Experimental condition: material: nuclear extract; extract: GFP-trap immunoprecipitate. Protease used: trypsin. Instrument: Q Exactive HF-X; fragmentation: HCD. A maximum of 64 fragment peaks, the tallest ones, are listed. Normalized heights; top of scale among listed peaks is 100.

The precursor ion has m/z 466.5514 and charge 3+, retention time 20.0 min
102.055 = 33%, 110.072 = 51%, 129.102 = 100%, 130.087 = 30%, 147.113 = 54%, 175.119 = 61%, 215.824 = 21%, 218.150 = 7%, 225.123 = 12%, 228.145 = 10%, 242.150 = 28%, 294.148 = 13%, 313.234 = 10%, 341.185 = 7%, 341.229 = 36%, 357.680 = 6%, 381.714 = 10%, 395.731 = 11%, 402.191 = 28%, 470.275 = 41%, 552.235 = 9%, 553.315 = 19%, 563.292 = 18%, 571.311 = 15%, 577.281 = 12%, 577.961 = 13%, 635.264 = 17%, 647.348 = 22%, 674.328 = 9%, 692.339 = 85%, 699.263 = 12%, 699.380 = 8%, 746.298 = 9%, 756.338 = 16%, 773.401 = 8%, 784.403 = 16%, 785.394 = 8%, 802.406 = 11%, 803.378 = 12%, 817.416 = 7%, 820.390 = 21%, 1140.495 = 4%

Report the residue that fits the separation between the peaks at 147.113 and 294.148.
The gap is 147.035, which matches methionine (M) with oxidation, residue mass 147.035.

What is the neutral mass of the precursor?
From (m/z − 1.00728) × 3 we get 1396.632 Da.

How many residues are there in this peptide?
Its length is 11 residues.

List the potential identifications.
* RALETQM(ox)EEM(ox)K 0.99

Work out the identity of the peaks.
  102.055 immonium E
  129.102 y1-H2O
  130.087 y1-NH3
  147.113 y1
  228.145 b2
  294.148 y2
  313.234 a3
  341.185 b6-H2O++
  341.229 b3
  470.275 b4
  552.235 y4
  553.315 b5-H2O
  571.311 b5
  699.263 y5
  699.380 b6